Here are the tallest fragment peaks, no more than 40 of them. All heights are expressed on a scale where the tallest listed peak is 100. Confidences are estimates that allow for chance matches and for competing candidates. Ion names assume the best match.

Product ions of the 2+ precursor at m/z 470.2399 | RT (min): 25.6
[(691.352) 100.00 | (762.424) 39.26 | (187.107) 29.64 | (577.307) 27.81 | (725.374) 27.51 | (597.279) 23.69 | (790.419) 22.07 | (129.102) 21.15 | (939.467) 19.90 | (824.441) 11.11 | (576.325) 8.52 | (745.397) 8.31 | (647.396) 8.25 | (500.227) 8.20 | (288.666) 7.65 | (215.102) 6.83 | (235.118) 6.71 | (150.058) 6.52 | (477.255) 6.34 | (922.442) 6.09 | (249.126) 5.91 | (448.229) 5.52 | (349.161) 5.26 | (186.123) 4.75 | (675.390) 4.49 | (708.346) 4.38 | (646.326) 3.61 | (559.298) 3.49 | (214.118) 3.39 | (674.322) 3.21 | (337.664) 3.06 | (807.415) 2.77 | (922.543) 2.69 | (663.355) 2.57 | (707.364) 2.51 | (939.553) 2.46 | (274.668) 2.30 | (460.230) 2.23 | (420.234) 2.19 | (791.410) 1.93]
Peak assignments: {"150.058": "y1 +M", "249.126": "y2 +V", "500.227": "y4 +HN", "597.279": "y5 +P", "725.374": "y6 +K", "824.441": "y7 +V", "215.102": "b2 +DV", "577.307": "b5 +KPH", "691.352": "b6 +N", "790.419": "b7 +V", "708.346": "y6-17", "807.415": "y7-17", "559.298": "b5-18", "674.322": "b6-17", "337.664": "b6-17(2+)", "187.107": "a2", "663.355": "a6", "762.424": "a7", "939.467": "prec", "186.123": "int NV-28", "214.118": "int NV", "235.118": "int PH", "349.161": "int PHN", "448.229": "int PHNV", "477.255": "int KPHN"}
Peptide call: DVKPHNVM
Reliability: 99%
Runners-up: n/a
Mods: none | Elemental formula: C40H66N12O12S | Error: +0.9 ppm | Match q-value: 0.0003

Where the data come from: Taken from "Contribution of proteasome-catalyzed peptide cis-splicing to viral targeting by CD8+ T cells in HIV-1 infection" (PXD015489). The specimen is from Homo sapiens. The sample: strain: C8166; material: T cell line cells; treatment: HIV-1 IIIB infection; extract: HLA class I-bound peptides (W6/32 immunoprecipitation). Digestion: none; peptides measured without protease treatment. MS instrument: Orbitrap Fusion Lumos.